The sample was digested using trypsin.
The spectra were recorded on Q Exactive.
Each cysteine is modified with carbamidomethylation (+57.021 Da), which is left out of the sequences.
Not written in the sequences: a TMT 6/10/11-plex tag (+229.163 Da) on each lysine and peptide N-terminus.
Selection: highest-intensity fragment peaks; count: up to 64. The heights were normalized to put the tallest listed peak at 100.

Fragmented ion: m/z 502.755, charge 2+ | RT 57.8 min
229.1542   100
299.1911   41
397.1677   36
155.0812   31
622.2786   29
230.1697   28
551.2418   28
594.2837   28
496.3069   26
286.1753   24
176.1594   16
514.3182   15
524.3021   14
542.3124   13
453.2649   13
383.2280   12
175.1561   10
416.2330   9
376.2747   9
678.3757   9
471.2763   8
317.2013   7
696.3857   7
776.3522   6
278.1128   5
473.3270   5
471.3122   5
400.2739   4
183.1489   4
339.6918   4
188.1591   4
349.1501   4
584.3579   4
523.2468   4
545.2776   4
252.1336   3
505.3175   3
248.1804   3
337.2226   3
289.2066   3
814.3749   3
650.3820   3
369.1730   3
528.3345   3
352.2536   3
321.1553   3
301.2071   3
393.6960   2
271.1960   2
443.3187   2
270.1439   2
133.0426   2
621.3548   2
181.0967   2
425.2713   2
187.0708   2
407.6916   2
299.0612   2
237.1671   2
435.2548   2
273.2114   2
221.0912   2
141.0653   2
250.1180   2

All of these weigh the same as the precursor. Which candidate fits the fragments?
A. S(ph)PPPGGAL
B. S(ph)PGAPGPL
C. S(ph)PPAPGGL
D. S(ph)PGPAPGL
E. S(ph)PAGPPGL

It's B: S(ph)PGAPGPL. Looking at matched b and y ions, we get 1 for A, 7 for B, 1 for C, 3 for D and 4 for E.

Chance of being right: 0.99
Annotated peaks: 229.1542 -> y_2 +PL; 286.1753 -> y_3 +G; 383.2280 -> y_4 +P; 397.1677 -> b_1 +S(ph); 551.2418 -> b_3 +PG; 622.2786 -> b_4 +A; 776.3522 -> b_6 +PG; 453.2649 -> b_3-H3PO4; 524.3021 -> b_4-H3PO4; 621.3548 -> b_5-H3PO4; 678.3757 -> b_6-H3PO4; 369.1730 -> a_1; 523.2468 -> a_3; 594.2837 -> a_4; 155.0812 -> internal-PG; 252.1336 -> internal-PGP; 230.1697 -> whole tag